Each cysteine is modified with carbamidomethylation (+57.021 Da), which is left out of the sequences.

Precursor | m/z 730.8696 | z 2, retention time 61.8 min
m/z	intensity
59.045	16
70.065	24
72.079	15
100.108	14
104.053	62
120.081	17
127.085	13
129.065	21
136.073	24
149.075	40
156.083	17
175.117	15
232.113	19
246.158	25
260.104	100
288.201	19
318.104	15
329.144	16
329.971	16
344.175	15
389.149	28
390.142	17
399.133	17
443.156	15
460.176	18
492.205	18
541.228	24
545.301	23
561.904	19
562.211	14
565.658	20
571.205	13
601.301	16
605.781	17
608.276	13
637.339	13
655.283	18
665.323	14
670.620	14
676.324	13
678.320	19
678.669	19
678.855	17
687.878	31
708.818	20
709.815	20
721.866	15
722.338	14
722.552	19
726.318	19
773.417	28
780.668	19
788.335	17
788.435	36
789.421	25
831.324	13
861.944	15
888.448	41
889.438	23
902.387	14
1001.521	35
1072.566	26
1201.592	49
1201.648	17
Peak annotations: [(72.079, "imm. V"), (104.053, "imm. M"), (175.117, "y1"), (232.113, "a2"), (246.158, "y2"), (260.104, "b2"), (329.144, "int(QEA)"), (389.149, "b3"), (443.156, "b4-NH3"), (460.176, "b4"), (545.301, "y5"), (601.301, "y11 2+"), (665.323, "y12 2+"), (722.338, "prec-NH3 2+"), (773.417, "y7"), (888.448, "y8"), (1001.521, "y9"), (1072.566, "y10"), (1201.592, "y11")]
Interpretation: MQEALDEVEGIAR [fairly high]
Elemental formula: C60H101N17O23S | Calculated monoisotopic mass: 1459.6977 Da | Precursor mass error: +18.4 ppm | Cleavages seen: 9 of 12 | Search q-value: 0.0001 | Source protein: Prephenate dehydratase (pheA2, I3R1P0) | Stretches of unproven order: E7-V8, E9-I11

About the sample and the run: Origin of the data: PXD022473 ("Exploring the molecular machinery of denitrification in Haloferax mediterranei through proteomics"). Species sampled: Haloferax mediterranei ATCC 33500. Sample conditions: strain: R-4 (ATCC 33500); material: membrane fraction (detergent micelles); genotype: wild type; treatment: anaerobic with 50 mM nitrate (denitrifying); time: 6 days anaerobic incubation; medium: 20% salt water with 0.5% yeast extract; extract: Triton X-100 solubilised membrane proteins; method: reversed-phase peptide LC, positive ESI QTOF, Auto MS/MS. The proteins were cleaved with trypsin. Precursor fragmentation: CID.